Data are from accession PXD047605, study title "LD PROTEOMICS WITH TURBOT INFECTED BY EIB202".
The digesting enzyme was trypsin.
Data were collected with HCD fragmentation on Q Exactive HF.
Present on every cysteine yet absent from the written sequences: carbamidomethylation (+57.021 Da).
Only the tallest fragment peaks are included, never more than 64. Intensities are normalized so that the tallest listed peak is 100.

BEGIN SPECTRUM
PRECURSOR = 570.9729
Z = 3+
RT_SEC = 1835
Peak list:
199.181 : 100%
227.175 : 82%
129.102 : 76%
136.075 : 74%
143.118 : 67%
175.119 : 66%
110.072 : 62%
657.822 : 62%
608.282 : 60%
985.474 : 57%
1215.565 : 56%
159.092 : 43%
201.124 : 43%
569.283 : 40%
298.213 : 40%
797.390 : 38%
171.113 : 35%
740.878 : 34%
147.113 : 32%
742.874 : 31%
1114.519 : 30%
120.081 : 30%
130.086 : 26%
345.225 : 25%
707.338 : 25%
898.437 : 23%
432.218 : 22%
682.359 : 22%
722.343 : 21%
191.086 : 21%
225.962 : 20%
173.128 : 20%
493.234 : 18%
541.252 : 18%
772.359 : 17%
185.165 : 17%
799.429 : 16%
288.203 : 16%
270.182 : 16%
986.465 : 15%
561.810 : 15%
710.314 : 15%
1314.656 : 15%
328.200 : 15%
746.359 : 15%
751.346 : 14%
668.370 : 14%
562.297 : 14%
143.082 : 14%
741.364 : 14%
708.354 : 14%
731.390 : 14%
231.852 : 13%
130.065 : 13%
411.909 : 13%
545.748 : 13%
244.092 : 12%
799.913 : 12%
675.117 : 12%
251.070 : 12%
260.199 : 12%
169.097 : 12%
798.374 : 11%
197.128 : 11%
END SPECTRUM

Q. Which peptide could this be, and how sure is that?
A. LLAVVTESTDLHQER
How sure: almost certain, 99%
Next best: -

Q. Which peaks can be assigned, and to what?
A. 110.072 [imm H] | 143.118 [internal AV-CO] | 171.113 [internal AV] | 173.128 [internal VT-CO] | 175.119 [y1] | 199.181 [a2] | 201.124 [internal VT] | 227.175 [b2] | 270.182 [internal AVV] | 298.213 [b3] | 432.218 [y3] | 493.234 [y8++] | 569.283 [y4] | 608.282 [y10++] | 657.822 [y11++] | 682.359 [y5] | 742.874 [y13++] | 797.390 [y6] | 898.437 [y7] | 985.474 [y8] | 1114.519 [y9] | 1215.565 [y10]